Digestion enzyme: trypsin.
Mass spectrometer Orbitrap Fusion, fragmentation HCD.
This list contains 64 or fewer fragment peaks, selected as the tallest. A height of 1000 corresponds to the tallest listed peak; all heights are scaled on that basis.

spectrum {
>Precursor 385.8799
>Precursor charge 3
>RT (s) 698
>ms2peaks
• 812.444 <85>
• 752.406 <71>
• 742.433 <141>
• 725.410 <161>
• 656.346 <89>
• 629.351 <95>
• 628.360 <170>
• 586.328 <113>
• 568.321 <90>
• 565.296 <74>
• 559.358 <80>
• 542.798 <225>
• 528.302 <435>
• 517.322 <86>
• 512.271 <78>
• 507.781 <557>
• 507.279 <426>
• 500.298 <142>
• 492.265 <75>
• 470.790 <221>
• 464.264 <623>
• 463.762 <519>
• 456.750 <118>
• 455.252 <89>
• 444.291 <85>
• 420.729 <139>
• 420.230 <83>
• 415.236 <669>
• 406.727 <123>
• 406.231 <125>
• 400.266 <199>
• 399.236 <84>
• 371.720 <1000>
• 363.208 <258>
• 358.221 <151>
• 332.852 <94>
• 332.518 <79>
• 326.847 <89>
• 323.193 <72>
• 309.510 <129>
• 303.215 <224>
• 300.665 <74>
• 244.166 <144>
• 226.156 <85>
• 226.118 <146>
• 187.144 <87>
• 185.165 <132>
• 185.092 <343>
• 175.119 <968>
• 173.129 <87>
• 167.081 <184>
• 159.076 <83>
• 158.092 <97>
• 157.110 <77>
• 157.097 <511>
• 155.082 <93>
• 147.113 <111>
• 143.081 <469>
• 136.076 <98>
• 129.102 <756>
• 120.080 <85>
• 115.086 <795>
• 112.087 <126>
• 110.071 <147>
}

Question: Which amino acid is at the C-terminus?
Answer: Arginine, R.

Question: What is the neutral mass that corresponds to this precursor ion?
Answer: 1154.618 Da = 3 × (m/z − 1.00728).

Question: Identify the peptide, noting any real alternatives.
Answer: AASPSPQSVRR
Confidence: confident

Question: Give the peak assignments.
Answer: immonium R-NH3 = 112.087; a2 = 115.086; b2 = 143.081; internal SP-CO = 157.097; y1-H2O = 157.110; y1-NH3 = 158.092; internal AS = 159.076; internal SP-H2O = 167.081; y1 = 175.119; internal SP = 185.092; internal PQ = 226.118; y8 3+ = 309.510; y5 2+ = 323.193; y6-NH3 2+ = 363.208; y6 2+ = 371.720; y7-H2O 2+ = 406.231; y7-NH3 2+ = 406.727; y7 2+ = 415.236; y8-NH3 2+ = 455.252; y8 2+ = 463.762; y4-NH3 = 500.298; y9 2+ = 507.279; y4 = 517.322; y10 2+ = 542.798; internal PQSVR = 568.321; y5-NH3 = 628.360; y6-NH3 = 725.410; y6 = 742.433; y7-NH3 = 812.444